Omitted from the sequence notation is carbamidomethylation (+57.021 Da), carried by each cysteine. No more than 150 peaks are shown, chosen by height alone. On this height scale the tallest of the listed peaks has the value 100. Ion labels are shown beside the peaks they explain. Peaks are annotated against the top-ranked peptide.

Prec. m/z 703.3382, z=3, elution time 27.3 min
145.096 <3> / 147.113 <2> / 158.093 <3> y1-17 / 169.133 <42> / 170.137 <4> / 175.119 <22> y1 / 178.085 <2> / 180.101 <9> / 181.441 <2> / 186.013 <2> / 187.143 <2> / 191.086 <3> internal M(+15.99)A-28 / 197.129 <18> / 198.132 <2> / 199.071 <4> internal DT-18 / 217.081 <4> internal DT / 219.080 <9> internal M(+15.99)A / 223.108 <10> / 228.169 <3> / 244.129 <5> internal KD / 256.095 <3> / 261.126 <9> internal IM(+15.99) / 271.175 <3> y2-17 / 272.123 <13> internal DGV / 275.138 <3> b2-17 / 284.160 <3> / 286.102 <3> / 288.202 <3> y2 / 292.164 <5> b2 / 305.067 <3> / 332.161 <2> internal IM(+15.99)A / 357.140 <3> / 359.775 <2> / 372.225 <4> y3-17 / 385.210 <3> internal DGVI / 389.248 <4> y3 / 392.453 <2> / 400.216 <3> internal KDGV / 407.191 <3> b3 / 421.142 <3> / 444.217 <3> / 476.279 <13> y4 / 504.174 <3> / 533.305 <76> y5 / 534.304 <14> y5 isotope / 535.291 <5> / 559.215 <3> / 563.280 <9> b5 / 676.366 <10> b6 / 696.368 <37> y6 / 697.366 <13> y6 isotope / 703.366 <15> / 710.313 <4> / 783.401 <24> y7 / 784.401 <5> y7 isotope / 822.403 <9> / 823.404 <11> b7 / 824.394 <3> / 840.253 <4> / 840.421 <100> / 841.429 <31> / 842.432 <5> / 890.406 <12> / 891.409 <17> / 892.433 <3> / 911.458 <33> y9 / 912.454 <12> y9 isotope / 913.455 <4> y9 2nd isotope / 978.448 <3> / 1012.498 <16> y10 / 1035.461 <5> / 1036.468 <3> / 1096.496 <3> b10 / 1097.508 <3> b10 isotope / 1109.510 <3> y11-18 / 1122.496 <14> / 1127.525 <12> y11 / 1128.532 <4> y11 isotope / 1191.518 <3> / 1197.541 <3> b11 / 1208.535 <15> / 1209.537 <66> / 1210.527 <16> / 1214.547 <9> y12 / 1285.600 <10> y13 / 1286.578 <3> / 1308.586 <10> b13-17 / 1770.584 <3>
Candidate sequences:
1) YKDGVIM(+15.99)ASDTGASYGSTLR [probable, 90%]
2) YKDGVIM(+15.99)ASDTAGSYGSTLR [outside chance, 5%]
These differ by one swap of neighbours.
Modifications: oxidation on M7 | Elemental formula: C89H142N24O33S | Matched intensity: 48% | Backbone bonds with an ion: 16 of 19 | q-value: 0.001 | Residues whose order the peaks leave open: Y1-K2, G4-V5, G12-A13

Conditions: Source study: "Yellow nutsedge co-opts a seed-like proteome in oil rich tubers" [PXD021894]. The sample: organism: Cyperus esculentus var. sativus. Proteins were cut into peptides with trypsin. Run on Q Exactive HF, fragmented with HCD.